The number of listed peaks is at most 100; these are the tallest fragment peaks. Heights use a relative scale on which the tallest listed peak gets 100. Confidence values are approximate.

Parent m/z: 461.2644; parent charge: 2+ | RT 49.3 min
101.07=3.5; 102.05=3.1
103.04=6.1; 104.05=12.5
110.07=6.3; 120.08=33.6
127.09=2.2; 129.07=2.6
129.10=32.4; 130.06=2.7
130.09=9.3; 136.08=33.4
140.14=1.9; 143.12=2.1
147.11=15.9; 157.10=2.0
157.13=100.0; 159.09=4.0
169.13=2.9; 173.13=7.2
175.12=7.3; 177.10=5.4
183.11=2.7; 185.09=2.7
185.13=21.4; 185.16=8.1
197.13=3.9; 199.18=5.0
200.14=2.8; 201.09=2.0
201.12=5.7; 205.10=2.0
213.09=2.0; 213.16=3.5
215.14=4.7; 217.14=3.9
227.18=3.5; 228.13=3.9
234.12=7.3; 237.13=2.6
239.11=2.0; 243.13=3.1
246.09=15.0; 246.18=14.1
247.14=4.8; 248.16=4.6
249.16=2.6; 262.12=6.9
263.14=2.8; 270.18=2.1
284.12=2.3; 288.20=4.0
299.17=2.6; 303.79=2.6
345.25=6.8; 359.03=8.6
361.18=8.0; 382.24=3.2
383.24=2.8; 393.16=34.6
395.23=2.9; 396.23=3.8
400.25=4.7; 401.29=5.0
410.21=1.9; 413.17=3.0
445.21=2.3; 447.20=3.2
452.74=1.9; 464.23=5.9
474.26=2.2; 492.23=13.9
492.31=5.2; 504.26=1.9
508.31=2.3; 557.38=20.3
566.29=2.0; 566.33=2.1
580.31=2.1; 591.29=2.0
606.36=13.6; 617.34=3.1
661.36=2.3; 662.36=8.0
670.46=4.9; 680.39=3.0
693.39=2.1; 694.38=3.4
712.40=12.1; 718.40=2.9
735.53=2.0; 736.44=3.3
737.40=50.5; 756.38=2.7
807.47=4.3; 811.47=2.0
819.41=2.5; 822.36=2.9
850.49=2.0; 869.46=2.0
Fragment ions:
m/z 104.05: immonium M
m/z 120.08: immonium F
m/z 129.10: y1-H2O
m/z 130.09: y1-NH3
m/z 147.11: y1
m/z 157.13: a2
m/z 185.13: b2
m/z 246.18: y2
m/z 345.25: y3
m/z 361.18: int. NFV
m/z 393.16: int. MNF
m/z 492.23: int. MNFV
m/z 492.31: y4
m/z 606.36: y5
m/z 737.40: y6
m/z 850.49: y7
Assignment: AIMNFVVK
Assignment confidence: very strong, 99%
Elemental formula: C43H72N10O10S
Monoisotopic mass: 920.5154 Da
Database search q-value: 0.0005
Neutral mass: 920.514 Da
Stretches of unproven order: none

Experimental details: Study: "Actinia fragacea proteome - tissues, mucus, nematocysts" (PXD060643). Organism of origin: Actinia fragacea. Conditions of this sample: material: nematocysts; extract: SDT buffer protein extract, trypsin digest. Enzyme used for proteolysis: trypsin. Instrument for these spectra: Q Exactive HF.